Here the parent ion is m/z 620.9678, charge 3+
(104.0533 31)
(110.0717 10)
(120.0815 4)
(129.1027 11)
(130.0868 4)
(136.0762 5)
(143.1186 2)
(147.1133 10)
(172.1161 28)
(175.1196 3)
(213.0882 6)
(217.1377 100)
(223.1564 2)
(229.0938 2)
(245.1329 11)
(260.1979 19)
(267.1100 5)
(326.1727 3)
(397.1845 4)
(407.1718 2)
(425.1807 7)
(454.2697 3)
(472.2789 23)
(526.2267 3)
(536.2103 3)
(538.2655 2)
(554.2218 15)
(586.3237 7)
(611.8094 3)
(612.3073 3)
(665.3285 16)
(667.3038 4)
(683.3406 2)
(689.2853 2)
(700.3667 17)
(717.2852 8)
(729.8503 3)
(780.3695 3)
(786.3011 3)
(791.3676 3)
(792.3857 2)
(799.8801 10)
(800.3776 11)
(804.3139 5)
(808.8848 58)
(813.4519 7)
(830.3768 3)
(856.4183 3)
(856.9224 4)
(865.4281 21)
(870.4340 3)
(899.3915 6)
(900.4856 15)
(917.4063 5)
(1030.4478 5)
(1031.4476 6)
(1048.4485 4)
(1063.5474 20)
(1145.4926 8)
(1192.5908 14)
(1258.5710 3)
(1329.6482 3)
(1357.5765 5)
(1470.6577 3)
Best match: MIGTEHEYSINNPDLK - confident, 99%
Elemental formula: C80H125N21O28S
Calculated mass: 1859.8724 Da
Explained intensity: 76%
Protein match: Gamma-glutamyl:cysteine ligase YbdK (ATP-grasp superfamily) (MMP0437, Q6M035)
Taxon: Methanococcus maripaludis
Measured neutral mass: 1859.882 Da
Peak assignments:
(104.0533 31) (Imm-M)
(110.0717 10) (Imm-H)
(120.0815 4) (?)
(129.1027 11) (y1-H2O+)
(130.0868 4) (y1-NH3+)
(136.0762 5) (Imm-Y)
(143.1186 2) (?)
(147.1133 10) (y1+)
(172.1161 28) (?)
(175.1196 3) (?)
(213.0882 6) (PD internal)
(217.1377 100) (a2+)
(223.1564 2) (?)
(229.0938 2) (NN internal)
(245.1329 11) (b2+)
(260.1979 19) (y2+)
(267.1100 5) (EH internal)
(326.1727 3) (PDL internal)
(397.1845 4) (?)
(407.1718 2) (?)
(425.1807 7) (GTEH internal)
(454.2697 3) (y4-H2O+)
(472.2789 23) (y4+)
(526.2267 3) (?)
(536.2103 3) (?)
(538.2655 2) (?)
(554.2218 15) (?)
(586.3237 7) (y5+)
(611.8094 3) (?)
(612.3073 3) (?)
(665.3285 16) (y11++)
(667.3038 4) (?)
(683.3406 2) (y6-NH3+)
(689.2853 2) (?)
(700.3667 17) (y6+)
(717.2852 8) (?)
(729.8503 3) (y12++)
(780.3695 3) (y13++)
(786.3011 3) (?)
(791.3676 3) (?)
(792.3857 2) (?)
(799.8801 10) (y14-H2O++)
(800.3776 11) (y14-NH3++)
(804.3139 5) (?)
(808.8848 58) (y14++)
(813.4519 7) (y7+)
(830.3768 3) (?)
(856.4183 3) (y15-H2O++)
(856.9224 4) (y15-NH3++)
(865.4281 21) (y15++)
(870.4340 3) (?)
(899.3915 6) (?)
(900.4856 15) (y8+)
(917.4063 5) (?)
(1030.4478 5) (?)
(1031.4476 6) (?)
(1048.4485 4) (b9+)
(1063.5474 20) (y9+)
(1145.4926 8) (?)
(1192.5908 14) (y10+)
(1258.5710 3) (?)
(1329.6482 3) (y11+)
(1357.5765 5) (?)
(1470.6577 3) (?)

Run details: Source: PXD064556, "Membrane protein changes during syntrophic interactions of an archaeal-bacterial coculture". The study's record names Nitratidesulfovibrio vulgaris str. Hildenborough and Methanococcus maripaludis S2. Experimental condition: material: whole cells; medium: CCMA medium, anaerobic, 37 °C; time: stationary phase. Protease used: trypsin. Fragmentation: HCD; instrument: Orbitrap Exploris 480.